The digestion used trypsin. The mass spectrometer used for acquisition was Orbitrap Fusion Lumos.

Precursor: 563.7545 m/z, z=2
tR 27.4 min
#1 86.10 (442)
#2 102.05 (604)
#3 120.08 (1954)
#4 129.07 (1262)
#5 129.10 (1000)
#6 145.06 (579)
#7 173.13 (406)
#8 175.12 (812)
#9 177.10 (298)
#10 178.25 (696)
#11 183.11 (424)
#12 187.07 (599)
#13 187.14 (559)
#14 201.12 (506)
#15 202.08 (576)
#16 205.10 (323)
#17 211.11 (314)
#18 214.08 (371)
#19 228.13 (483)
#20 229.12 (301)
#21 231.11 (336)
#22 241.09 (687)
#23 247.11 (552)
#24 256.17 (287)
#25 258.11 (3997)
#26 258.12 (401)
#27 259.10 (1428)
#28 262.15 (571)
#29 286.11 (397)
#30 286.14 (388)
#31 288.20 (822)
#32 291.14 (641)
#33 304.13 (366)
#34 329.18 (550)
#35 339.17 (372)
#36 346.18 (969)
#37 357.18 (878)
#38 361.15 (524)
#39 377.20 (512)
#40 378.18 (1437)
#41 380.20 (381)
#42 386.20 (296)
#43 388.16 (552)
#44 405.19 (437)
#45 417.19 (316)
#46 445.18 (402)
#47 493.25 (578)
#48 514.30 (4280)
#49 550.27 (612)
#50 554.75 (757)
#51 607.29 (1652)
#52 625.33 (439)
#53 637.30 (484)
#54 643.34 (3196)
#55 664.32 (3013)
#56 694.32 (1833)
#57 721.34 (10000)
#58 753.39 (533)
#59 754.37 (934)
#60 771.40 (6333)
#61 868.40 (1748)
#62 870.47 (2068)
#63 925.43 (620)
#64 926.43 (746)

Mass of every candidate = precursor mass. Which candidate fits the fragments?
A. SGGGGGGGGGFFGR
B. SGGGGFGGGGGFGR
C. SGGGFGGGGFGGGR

Final answer: C, SGGGFGGGGFGGGR. Series b and y, matched ions: 7 for A, 10 for B and 12 for C.

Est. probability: 0.99
Fragment assignments: {"175.12": "y1", "346.18": "y4", "493.25": "y5", "550.27": "y6", "607.29": "y7", "664.32": "y8", "721.34": "y9", "868.40": "y10", "925.43": "y11", "145.06": "b2", "202.08": "b3", "259.10": "b4", "241.09": "b4-H2O", "388.16": "b5-H2O", "445.18": "b6-H2O", "231.11": "a4", "554.75": "precursor-H2O²⁺", "120.08": "imm. F"}